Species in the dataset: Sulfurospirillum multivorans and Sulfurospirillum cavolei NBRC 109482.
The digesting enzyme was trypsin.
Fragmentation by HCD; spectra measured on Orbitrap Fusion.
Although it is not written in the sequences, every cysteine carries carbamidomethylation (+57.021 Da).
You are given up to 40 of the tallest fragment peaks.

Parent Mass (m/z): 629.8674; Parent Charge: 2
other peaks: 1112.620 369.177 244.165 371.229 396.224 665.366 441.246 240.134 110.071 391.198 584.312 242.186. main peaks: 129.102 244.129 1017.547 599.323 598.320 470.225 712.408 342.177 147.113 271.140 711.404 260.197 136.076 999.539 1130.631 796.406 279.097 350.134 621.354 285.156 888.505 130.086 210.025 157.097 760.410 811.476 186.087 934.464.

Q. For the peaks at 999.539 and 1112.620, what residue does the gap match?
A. gap=113.081; residue=leucine or isoleucine (L/I); residue mass=113.084

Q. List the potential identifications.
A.
1. KIEKLEEELK - 99%

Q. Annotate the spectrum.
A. 129.102 = y1-H2O; 1017.547 = y8; 147.113 = y1; 260.197 = y2; 999.539 = b8; 1130.631 = y9; 621.354 = prec-NH3(2+); 888.505 = y7; 130.086 = y1-NH3; 760.410 = y6; 1112.620 = b9; 371.229 = b3; 242.186 = b2

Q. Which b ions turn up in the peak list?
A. b2, b3, b8 and b9.

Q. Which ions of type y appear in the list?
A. y1, y2, y6, y7, y8 and y9.

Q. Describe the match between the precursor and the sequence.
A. theoretical_mz=629.8663; error=+1.8 ppm.

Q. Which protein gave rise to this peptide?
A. Polymerase (CFH80_00270, A0A2D3WA73, Sulfurospirillum cavolei), residues 488 to 497 (other genes whose proteins hold it: 1).